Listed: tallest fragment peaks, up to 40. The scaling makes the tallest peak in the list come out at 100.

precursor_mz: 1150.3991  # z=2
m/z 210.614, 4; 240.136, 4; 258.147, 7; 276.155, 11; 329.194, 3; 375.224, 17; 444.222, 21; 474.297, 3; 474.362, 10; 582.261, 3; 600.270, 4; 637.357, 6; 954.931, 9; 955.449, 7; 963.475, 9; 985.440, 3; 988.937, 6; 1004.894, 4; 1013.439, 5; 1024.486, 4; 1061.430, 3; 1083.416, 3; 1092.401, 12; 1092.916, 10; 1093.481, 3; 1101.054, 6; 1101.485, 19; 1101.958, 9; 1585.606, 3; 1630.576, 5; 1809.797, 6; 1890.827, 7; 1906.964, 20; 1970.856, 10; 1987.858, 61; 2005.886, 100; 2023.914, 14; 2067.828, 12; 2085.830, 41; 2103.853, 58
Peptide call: RTADS[+79.9663]SS[+79.9663]S[+79.9663]EDEEEYVVEK
Estimated probability: 0.40
Lower-ranked matches: RTADSS[+79.9663]S[+79.9663]S[+79.9663]EDEEEYVVEK [0.35]; RTADS[+79.9663]S[+79.9663]SS[+79.9663]EDEEEYVVEK [0.05]; something else [0.20]
Source protein: Chromobox protein homolog 5 (CBX5, P45973)
Location: 7-24
Taxon: Homo sapiens
Neutral mass: 2298.784 Da
What each peak is under the best match:
m/z 210.614, 4 ?; 240.136, 4 ?; 258.147, 7 y2-18; 276.155, 11 y2; 329.194, 3 b3; 375.224, 17 y3; 444.222, 21 b4; 474.297, 3 y4; 474.362, 10 ?; 582.261, 3 ?; 600.270, 4 b6-98; 637.357, 6 y5; 954.931, 9 ?; 955.449, 7 ?; 963.475, 9 ?; 985.440, 3 ?; 988.937, 6 ?; 1004.894, 4 ?; 1013.439, 5 ?; 1024.486, 4 y8; 1061.430, 3 ?; 1083.416, 3 ?; 1092.401, 12 ?; 1092.916, 10 ?; 1093.481, 3 ?; 1101.054, 6 ?; 1101.485, 19 ?; 1101.958, 9 ?; 1585.606, 3 ?; 1630.576, 5 ?; 1809.797, 6 ?; 1890.827, 7 ?; 1906.964, 20 ?; 1970.856, 10 ?; 1987.858, 61 ?; 2005.886, 100 ?; 2023.914, 14 ?; 2067.828, 12 ?; 2085.830, 41 ?; 2103.853, 58 ?

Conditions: The sample analysed here came from Homo sapiens. Protease used: trypsin. Analysis was carried out on Q Exactive HF-X. The peak lists were processed by MaxQuant, which moves fragments of known charge to their 1+ m/z.